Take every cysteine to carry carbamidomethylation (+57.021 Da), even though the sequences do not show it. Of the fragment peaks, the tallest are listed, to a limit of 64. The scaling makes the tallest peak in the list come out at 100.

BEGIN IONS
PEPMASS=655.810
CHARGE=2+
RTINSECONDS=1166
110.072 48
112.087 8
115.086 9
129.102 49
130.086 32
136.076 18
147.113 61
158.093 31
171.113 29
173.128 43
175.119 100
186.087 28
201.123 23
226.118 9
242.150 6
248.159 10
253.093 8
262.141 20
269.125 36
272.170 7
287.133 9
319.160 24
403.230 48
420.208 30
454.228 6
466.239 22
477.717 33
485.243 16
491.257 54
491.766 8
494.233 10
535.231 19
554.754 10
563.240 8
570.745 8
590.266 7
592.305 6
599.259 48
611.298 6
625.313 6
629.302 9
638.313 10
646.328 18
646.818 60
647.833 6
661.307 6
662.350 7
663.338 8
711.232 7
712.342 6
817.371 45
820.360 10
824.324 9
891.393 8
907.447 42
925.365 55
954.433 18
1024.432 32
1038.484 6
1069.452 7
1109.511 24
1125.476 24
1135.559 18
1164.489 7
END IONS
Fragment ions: 147.113 y1 +K, 262.141 y2 +D, 319.160 y3 +G, 420.208 y4 +T, 817.371 y7 +YYA, 954.433 y8 +H, 477.717 y8 2+, 1069.452 y9 +D, 535.231 y9 2+, 570.745 y10 2+ +A, 599.259 y11 2+ +G, 171.113 b2 +LG, 242.150 b3 +A, 494.233 b5 +DH, 820.360 b7 +YY, 891.393 b8 +A, 1164.489 b11 +TGD, 129.102 y1-H2O, 130.086 y1-NH3, 466.239 a5, 110.072 immonium H, 136.076 immonium Y
Assignment: LGADHYYATGDK
ID confidence: 90%
Other candidates: none
Monoisotopic mass: 1309.5939 Da; Explained intensity: 40%; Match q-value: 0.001; Species: Frankia alni; Neutral mass: 1309.605 Da

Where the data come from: Biological source: Frankia alni ACN14a. Proteomic profiling of the nitrogen-fixing actinobacterium Frankia alni ACN14a to define proteins involved in its molecular dialogue with its actinorhizal plant host. Sample details: strain: ACN14a. The protease here was trypsin. Mass spectrometer used: Q Exactive.